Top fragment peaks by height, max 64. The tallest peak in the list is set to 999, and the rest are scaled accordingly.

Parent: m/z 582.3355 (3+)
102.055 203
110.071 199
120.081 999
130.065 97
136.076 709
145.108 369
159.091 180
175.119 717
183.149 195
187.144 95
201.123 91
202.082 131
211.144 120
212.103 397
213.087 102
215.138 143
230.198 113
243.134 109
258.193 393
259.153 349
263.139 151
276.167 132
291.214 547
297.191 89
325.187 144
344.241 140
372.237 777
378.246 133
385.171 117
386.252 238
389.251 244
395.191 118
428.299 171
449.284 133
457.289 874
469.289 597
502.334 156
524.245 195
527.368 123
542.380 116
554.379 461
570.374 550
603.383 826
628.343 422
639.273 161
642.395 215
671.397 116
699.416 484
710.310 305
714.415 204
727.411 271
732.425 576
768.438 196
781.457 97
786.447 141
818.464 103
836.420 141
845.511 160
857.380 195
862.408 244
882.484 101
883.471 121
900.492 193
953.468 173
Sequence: [iTRAQ4plex]-IQALESNLETLLTR
Confidence in the match: secure
Monoisotopic mass: 1743.9852 Da
Bonds covered: 13 of 13
Protein's organism: Mus musculus
Fragment annotation: {"175.119": "y1", "276.167": "y2", "389.251": "y3", "502.334": "y4", "603.383": "y5", "732.425": "y6", "845.511": "y7", "258.193": "b1", "386.252": "b2", "457.289": "b3", "570.374": "b4", "699.416": "b5", "786.447": "b6", "900.492": "b7", "714.415": "y6-H2O", "768.438": "b6-H2O", "882.484": "b7-H2O", "883.471": "b7-NH3", "230.198": "a1", "542.380": "a4", "102.055": "imm E", "145.108": "whole tag"}

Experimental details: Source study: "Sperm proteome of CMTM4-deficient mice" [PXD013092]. The sample comes from Mus musculus. The proteins had been digested by trypsin. The instrument in this experiment was Q Exactive.